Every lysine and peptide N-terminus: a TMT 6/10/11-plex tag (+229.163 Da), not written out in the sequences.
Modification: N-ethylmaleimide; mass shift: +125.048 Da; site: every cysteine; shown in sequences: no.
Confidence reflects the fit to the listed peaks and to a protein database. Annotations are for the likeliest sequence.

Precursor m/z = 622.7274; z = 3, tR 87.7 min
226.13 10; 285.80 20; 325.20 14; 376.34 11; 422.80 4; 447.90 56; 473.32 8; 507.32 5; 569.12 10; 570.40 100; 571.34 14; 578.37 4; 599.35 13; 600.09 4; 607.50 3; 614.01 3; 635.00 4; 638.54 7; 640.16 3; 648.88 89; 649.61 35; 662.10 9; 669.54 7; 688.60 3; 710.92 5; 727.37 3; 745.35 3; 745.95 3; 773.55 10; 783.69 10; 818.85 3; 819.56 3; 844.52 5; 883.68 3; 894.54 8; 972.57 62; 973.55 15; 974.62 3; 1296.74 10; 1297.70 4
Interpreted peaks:
285.80: y3^2
376.34: y1
422.80: b6^2
447.90: y6^2
473.32: y2
570.40: y3
571.34: y3 isotope
599.35: b9^2
648.88: b10^2
669.54: y4
688.60: b11-H2O^2
745.95: b12^2
773.55: b5
844.52: b6
894.54: y6
972.57: b7
973.55: b7 isotope
1296.74: b10
1297.70: b10 isotope
Shortlist:
1) LLFGIAQPQVPPK - 0.99
Molecular formula: C84[13C]8H150N18[15N]2O20
Intensity explained: 75%
Bonds covered: 7 of 12
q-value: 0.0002
Residues the ladder does not order: L1-I5, P8-Q9

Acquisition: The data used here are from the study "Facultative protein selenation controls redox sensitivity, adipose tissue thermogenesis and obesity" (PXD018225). Organism(s): Mus musculus. The digesting enzyme was trypsin. Instrument = LTQ Orbitrap Velos; fragmentation = CID. Fragment masses are of low resolution, good to about 0.5 m/z.